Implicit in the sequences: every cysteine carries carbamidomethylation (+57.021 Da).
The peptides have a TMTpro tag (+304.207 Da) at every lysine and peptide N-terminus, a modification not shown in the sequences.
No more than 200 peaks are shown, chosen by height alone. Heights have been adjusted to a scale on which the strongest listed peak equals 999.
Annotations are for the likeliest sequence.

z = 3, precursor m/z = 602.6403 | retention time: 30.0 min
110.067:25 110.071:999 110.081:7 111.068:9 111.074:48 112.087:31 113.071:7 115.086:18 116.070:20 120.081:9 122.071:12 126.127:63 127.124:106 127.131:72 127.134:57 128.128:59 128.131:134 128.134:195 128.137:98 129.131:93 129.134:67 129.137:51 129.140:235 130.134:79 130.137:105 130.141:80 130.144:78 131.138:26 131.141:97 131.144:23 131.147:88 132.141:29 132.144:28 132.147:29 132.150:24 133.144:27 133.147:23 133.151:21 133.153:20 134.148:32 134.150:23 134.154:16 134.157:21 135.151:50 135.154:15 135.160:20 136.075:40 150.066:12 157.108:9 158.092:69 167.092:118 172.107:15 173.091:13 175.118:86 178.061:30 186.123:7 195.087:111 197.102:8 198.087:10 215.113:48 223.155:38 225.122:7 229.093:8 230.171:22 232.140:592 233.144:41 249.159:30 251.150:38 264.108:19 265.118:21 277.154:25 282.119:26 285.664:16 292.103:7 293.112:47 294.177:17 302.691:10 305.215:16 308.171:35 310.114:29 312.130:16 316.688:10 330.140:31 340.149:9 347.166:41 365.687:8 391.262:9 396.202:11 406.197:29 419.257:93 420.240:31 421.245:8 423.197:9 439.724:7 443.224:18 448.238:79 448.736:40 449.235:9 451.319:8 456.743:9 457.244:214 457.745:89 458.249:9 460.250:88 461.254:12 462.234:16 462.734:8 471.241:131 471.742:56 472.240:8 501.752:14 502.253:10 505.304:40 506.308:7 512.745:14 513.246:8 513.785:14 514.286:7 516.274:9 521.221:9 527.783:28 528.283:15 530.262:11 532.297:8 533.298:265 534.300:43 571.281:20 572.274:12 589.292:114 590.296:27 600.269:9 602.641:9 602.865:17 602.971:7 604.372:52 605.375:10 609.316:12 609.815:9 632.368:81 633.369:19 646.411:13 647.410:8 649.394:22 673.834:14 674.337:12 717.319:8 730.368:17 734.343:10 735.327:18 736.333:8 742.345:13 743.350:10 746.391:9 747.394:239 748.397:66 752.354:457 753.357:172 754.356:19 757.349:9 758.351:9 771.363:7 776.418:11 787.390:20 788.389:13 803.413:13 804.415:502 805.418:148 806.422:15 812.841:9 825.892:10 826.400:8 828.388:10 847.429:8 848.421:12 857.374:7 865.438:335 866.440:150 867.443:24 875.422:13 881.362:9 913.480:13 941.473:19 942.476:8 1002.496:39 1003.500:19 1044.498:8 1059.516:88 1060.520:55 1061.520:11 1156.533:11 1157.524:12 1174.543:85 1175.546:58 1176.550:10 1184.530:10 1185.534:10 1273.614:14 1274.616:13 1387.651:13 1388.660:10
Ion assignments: 175.118 y1, 232.140 y2, 347.166 y3, 460.250 y4, 589.292 y5, 752.354 y6, 865.438 y7, 1002.496 y8, 501.752 y8++, 1059.516 y9, 530.262 y9++, 1174.543 y10, 1273.614 y11, 1387.651 y12, 419.257 b1, 533.298 b2, 632.368 b3, 747.394 b4, 804.415 b5, 941.473 b6, 471.241 b6++, 527.783 b7++, 609.316 b8++, 673.834 b9++, 157.108 y1-H2O, 158.092 y1-NH3, 215.113 y2-NH3, 330.140 y3-NH3, 443.224 y4-NH3, 571.281 y5-H2O, 734.343 y6-H2O, 735.327 y6-NH3, 847.429 y7-H2O, 1156.533 y10-H2O, 1157.524 y10-NH3, 516.274 b2-NH3, 787.390 b5-NH3, 462.234 b6-H2O++, 391.262 a1, 505.304 a2, 604.372 a3, 776.418 a5, 913.480 a6, 602.641 prec+++, 167.092 internal-GH-CO, 195.087 internal-GH, 223.155 internal-HL-CO, 249.159 internal-LY-CO, 251.150 internal-HL, 265.118 internal-YE-CO, 277.154 internal-LY, 293.112 internal-YE, 308.171 internal-GHL, 310.114 internal-DGH, 406.197 internal-LYE, 423.197 internal-DGHL, 521.221 internal-YELD, 110.071 Imm-H, 112.087 Imm-R-NH3, 136.075 Imm-Y, 305.215 tag ion, 126.127 reporter ion, 127.124 reporter ion, 127.131 reporter ion, 127.134 reporter ion, 128.128 reporter ion, 128.131 reporter ion, 128.134 reporter ion, 128.137 reporter ion, 129.131 reporter ion, 129.134 reporter ion, 129.137 reporter ion, 129.140 reporter ion, 130.134 reporter ion, 130.137 reporter ion, 130.141 reporter ion, 130.144 reporter ion, 131.138 reporter ion, 131.141 reporter ion, 131.144 reporter ion, 131.147 reporter ion, 132.141 reporter ion, 132.144 reporter ion, 132.147 reporter ion, 132.150 reporter ion, 133.144 reporter ion, 133.147 reporter ion, 133.151 reporter ion, 133.153 reporter ion, 134.148 reporter ion, 134.150 reporter ion, 134.154 reporter ion, 134.157 reporter ion, 135.151 reporter ion, 135.154 reporter ion, 135.160 reporter ion, 111.074 Imm-H isotope, 233.144 y2 isotope, 461.254 y4 isotope, 462.734 b6-H2O++ isotope, 471.742 b6++ isotope, 472.240 b6++ 2nd isotope, 502.253 y8++ isotope, 506.308 a2 isotope, 528.283 b7++ isotope, 534.300 b2 isotope, 590.296 y5 isotope, 602.971 prec+++ isotope, 605.375 a3 isotope, 609.815 b8++ isotope, 633.369 b3 isotope, 674.337 b9++ isotope, 736.333 y6-NH3 isotope, 748.397 b4 isotope, 753.357 y6 isotope, 754.356 y6 2nd isotope, 788.389 b5-NH3 isotope, 805.418 b5 isotope, 806.422 b5 2nd isotope, 866.440 y7 isotope, 867.443 y7 2nd isotope, 942.476 b6 isotope, 1003.500 y8 isotope, 1060.520 y9 isotope, 1061.520 y9 2nd isotope, 1175.546 y10 isotope, 1176.550 y10 2nd isotope, 1274.616 y11 isotope, 1388.660 y12 isotope
Shortlist: {"NNVDGHLYELDGR": "near certain, 99%"}
Mods: only the fixed ones
Chemical formula: C71[13C]7H121N21[15N]2O26
Theoretical neutral mass: 1804.9029 Da
Precursor error: -2.1 ppm
Bond coverage: 12 of 12
Taxon: Homo sapiens
Specificity: one end was not made by the enzyme
Residues whose order the peaks leave open: none

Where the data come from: The sample is from Homo sapiens. Experimental condition: material: cells. Protein digestion was performed with trypsin. Fragmentation type: HCD.